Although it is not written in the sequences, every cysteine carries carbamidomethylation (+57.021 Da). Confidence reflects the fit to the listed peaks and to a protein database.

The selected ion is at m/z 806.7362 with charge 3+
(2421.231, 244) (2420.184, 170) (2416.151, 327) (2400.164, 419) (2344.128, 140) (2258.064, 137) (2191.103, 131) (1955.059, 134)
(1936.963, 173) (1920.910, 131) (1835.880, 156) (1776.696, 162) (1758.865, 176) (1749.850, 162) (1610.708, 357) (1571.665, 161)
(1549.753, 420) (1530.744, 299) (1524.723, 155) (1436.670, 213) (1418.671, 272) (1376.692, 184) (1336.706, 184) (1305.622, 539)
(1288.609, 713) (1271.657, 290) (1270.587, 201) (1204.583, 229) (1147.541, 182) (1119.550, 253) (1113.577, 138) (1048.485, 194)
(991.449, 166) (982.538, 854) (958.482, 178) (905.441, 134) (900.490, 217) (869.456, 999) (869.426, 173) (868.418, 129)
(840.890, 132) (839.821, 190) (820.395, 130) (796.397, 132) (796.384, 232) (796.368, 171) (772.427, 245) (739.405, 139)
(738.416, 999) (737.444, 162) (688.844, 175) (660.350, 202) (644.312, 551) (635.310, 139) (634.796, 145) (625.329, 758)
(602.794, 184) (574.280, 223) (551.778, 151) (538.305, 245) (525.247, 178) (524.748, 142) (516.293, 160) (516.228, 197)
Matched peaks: 538.31: y4, 625.33: y5 +S, 738.42: y6 +L, 869.46: y7 +M, 982.54: y8 +L, 1113.58: y9 +M, 1271.66: y11 +GT, 820.40: b8, 991.45: b10 +GN, 1048.49: b11 +G, 524.75: b11^2+, 1147.54: b12 +V, 574.28: b12^2+, 1204.58: b13 +G, 602.79: b13^2+, 1305.62: b14 +T, 1436.67: b15 +M, 1549.75: b16 +L, 840.89: b17^2+ +M, 516.23: b11-NH3^2+, 1288.61: b14-NH3, 644.31: b14-H2O^2+, 1418.67: b15-H2O, 1119.55: a12, 525.25: b11^2+ iso1
Call: NASPHIAEGNGVGTMLMLSSYIR (confidence 0.99)
Molecular formula: C103H168N30O33S2 | Calculated monoisotopic mass: 2417.1831 Da | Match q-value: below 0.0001 | From protein: Class A beta-lactamase-related serine hydrolase (D1632_04135, A0A3M7LGF2) | Protein positions: 282-304 | Precursor neutral mass: 2417.187 Da | Order not shown by the fragments: N1-E8, G9-N10, S20-R23

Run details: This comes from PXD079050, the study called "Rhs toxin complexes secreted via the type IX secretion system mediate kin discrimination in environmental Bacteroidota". Derived from Chryseobacterium nematophagum. Recorded for this sample: material: culture supernatant (secreted proteins); time: overnight culture; extract: TCA precipitation. Digestion protease: trypsin. The data come from timsTOF HT.